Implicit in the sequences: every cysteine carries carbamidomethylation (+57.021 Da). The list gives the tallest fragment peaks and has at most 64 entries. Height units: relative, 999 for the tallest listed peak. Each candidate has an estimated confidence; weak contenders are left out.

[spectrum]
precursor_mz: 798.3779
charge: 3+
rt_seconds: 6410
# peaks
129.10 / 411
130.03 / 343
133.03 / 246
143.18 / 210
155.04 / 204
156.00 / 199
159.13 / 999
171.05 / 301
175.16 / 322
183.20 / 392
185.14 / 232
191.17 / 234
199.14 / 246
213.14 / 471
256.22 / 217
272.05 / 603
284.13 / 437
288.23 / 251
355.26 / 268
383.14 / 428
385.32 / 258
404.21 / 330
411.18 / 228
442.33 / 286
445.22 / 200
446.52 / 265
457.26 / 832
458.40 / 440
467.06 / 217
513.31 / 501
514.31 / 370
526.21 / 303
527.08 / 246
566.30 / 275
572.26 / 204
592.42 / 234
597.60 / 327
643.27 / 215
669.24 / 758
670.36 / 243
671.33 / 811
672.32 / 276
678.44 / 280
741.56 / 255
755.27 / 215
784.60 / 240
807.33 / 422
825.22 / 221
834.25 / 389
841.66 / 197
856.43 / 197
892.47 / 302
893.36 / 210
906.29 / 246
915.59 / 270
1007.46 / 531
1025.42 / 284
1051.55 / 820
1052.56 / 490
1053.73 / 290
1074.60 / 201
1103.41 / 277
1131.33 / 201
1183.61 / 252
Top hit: RN(deam)GWGVPGLSWMPGEVPDPFGH (prob. 80%); or other (prob. 20%)
Neutral mass: 2392.112 Da
Interpreted peaks: 213.14 y2, 457.26 y4, 669.24 y6, 1051.55 y10, 272.05 b2, 671.33 b6, 1025.42 b10, 513.31 b10 2+, 129.10 a1, 572.26 y5 or b5, 159.13 imm. W, 670.36 y6 isotope, 672.32 b6 isotope, 1052.56 y10 isotope

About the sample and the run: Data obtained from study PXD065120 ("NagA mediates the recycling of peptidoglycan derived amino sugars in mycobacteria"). Source species: Mycolicibacterium smegmatis. Recorded for this sample: material: whole cells; medium: Middlebrook 7H9; time: mid-exponential phase (OD600 0.8); genotype: nagA deletion mutant. The digestion used trypsin. Instrument of acquisition: Orbitrap Fusion. Expect fragment mass errors of up to 0.5 m/z.